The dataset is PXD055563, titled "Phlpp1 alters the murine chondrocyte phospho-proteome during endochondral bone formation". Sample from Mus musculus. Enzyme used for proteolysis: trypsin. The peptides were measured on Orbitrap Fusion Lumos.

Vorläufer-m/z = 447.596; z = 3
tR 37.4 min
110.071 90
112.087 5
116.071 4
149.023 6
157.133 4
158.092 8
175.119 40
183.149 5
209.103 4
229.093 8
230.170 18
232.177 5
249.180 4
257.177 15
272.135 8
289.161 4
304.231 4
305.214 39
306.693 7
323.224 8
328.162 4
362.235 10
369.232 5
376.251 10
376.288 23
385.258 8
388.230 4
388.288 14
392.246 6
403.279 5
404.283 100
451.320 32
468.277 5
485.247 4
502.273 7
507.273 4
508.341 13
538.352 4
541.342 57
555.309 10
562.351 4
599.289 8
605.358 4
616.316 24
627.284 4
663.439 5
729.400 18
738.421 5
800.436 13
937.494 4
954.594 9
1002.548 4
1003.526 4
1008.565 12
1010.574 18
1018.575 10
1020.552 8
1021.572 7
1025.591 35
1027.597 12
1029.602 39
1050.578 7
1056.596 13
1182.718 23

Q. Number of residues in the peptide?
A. A total of 9 residues.

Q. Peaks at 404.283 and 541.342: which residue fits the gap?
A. Difference 137.059, in line with histidine (H) (residue mass 137.059).

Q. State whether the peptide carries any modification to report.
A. Yes, list a TMTpro tag on the N-terminus.

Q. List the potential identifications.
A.
1. [+304.2071]-VHALNNVNR (high)

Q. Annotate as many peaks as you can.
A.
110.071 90 immonium H
112.087 5 immonium R-NH3
116.071 4 ?
149.023 6 ?
157.133 4 ?
158.092 8 y1-NH3
175.119 40 y1
183.149 5 ?
209.103 4 internal-HA
229.093 8 internal-NN
230.170 18 ?
232.177 5 ?
249.180 4 ?
257.177 15 ?
272.135 8 y2-NH3
289.161 4 y2
304.231 4 ?
305.214 39 whole tag
306.693 7 b3^2+
323.224 8 ?
328.162 4 internal-NNV
362.235 10 ?
369.232 5 ?
376.251 10 ?
376.288 23 a1
385.258 8 ?
388.230 4 y3
388.288 14 ?
392.246 6 ?
403.279 5 ?
404.283 100 b1
451.320 32 ?
468.277 5 b6-H2O^2+
485.247 4 y4-NH3
502.273 7 y4
507.273 4 ?
508.341 13 ?
538.352 4 ?
541.342 57 b2
555.309 10 ?
562.351 4 ?
599.289 8 y5-NH3
605.358 4 ?
616.316 24 y5
627.284 4 ?
663.439 5 ?
729.400 18 y6
738.421 5 ?
800.436 13 y7
937.494 4 y8
954.594 9 ?
1002.548 4 ?
1003.526 4 ?
1008.565 12 ?
1010.574 18 ?
1018.575 10 ?
1020.552 8 ?
1021.572 7 ?
1025.591 35 ?
1027.597 12 ?
1029.602 39 ?
1050.578 7 ?
1056.596 13 ?
1182.718 23 ?

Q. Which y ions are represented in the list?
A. y1, y2, y3, y4, y5, y6, y7 and y8.

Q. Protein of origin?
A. Utrophin (Utrn, E9Q6R7), residues 87 to 95 (not unique: other genes encoding it, 1).

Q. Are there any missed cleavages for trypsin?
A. The peptide contains none.

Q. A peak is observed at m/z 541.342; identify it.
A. m/z 541.342 is assigned as b2, that is, the first 2 residues (VH), charge 1+.